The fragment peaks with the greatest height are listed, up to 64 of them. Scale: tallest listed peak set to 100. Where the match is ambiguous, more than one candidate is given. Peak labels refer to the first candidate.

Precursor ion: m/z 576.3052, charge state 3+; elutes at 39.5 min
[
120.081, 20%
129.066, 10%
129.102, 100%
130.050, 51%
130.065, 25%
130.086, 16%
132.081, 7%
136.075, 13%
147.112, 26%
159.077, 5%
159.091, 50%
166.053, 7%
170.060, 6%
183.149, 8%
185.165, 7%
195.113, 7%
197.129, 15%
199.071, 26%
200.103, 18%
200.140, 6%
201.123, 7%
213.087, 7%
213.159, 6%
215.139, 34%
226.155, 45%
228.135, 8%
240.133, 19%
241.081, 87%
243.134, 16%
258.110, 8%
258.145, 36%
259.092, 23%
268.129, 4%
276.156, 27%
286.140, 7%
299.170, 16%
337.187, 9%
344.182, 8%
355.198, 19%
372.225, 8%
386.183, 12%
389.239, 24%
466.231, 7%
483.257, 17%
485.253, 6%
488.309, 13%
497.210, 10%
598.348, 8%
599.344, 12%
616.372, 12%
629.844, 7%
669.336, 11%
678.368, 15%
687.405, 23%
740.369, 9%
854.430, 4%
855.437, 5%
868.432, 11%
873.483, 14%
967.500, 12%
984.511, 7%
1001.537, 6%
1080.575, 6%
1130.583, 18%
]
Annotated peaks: {"y1-18": 129.10, "b2-18": 241.08, "b1": 130.05, "immonium W": 159.09, "int. PK": 226.16, "y2-18": 258.15, "int. EI-28": 215.14, "y2": 276.16, "y1": 147.11, "y3": 389.24, "b2": 259.09, "y6": 687.41, "int. PKE": 355.20, "y9": 1130.58, "int. AQ": 200.10, "int. PKEQ": 483.26, "y1-17": 130.09, "int. EI": 243.13, "b5^2": 299.17, "y11^2": 678.37, "y7": 873.48, "y4": 488.31, "int. QWA": 386.18, "y5": 616.37, "y5-17": 599.34, "int. PKEQW": 669.34, "int. PKEQWA": 740.37, "int. PKE-18": 337.19, "int. EQ": 258.11, "y5-18": 598.35, "a3": 344.18, "int. QV": 228.14, "int. VI-28": 185.17, "y10^2": 629.84, "y8-17": 984.51, "int. WAQV": 485.25, "int. QV-28": 200.14, "y8": 1001.54, "int. VI": 213.16, "b7": 854.43}
Match: [+42.0106]-SEIPKEQWAQVIEK
Confidence: very high, 99%
Could also be: none close
Calculated mass: 1725.8938 Da | Matched intensity: 77% | Cleavages seen: 13 of 13 | Protein match: alcohol dehydrogenase (AA0117_g6500, A0A177DK14) | Precursor neutral mass: 1725.894 Da | Residues the ladder does not order: none

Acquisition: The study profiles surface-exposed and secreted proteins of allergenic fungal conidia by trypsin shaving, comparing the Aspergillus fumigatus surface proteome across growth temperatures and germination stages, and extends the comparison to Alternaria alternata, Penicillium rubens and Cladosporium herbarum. Conditions of this sample: organism: Alternaria alternata; material: resting conidia. Digested with trypsin. The experiment used Q Exactive as its mass spectrometer.